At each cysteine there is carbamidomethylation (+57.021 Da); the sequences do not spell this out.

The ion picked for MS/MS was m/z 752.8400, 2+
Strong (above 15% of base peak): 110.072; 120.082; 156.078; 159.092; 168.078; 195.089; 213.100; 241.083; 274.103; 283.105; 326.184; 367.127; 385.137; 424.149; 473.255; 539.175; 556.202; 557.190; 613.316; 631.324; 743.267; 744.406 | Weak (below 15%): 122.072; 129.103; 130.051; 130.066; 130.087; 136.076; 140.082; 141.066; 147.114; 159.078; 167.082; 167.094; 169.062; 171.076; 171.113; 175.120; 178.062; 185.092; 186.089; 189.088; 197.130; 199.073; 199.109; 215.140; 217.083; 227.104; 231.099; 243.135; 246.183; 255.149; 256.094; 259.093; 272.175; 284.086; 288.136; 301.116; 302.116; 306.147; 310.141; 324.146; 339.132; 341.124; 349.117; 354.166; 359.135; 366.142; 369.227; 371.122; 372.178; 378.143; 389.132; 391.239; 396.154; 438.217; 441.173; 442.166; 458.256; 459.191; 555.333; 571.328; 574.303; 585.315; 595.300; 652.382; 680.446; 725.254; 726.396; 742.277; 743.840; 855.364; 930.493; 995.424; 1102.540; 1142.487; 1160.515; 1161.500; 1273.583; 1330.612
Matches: {"QGDTGDWIGTFLGH with an M+1 precursor": "probable, 90%"}
Calculated mass: 1502.6790 Da
Backbone bonds with an ion: 12 of 13
Source protein: Serine-threonine kinase receptor-associated protein (STRAP, Q9Y3F4)
Position in protein: 45-58
Residues whose order the peaks leave open: Q1-G2
Ions assigned: 110.072 -> Imm-H | 120.082 -> Imm-F | 141.066 -> int TG-H2O | 156.078 -> y1 | 159.078 -> int TG | 159.092 -> Imm-W | 168.078 -> b2-H2O | 169.062 -> b2-NH3 | 171.113 -> int IG | 186.089 -> b2 | 189.088 -> int DT-CO | 195.089 -> y2-H2O | 199.073 -> int DT-H2O | 213.100 -> y2 | 217.083 -> int DT | 256.094 -> int GDT-H2O | 274.103 -> int GDT | 283.105 -> b3-H2O | 288.136 -> int GTF-H2O | 301.116 -> b3 | 302.116 -> int DW | 306.147 -> int GTF | 326.184 -> y3 | 385.137 -> b4-NH3 | 389.132 -> int DTGD | 441.173 -> b5-H2O | 459.191 -> b5 | 473.255 -> y4 | 556.202 -> b6-H2O | 557.190 -> b6-NH3 | 574.303 -> y5 | 613.316 -> y6-H2O | 631.324 -> y6 | 726.396 -> y7-H2O | 743.267 -> b7-NH3 | 743.840 -> p-NH3++ | 744.406 -> y7 | 855.364 -> b8-H2O | 930.493 -> y8 | 1102.540 -> y10 | 1160.515 -> b11-H2O | 1161.500 -> b11-NH3 | 1330.612 -> b13-H2O

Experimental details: Species: Homo sapiens. The fragmentation method was HCD.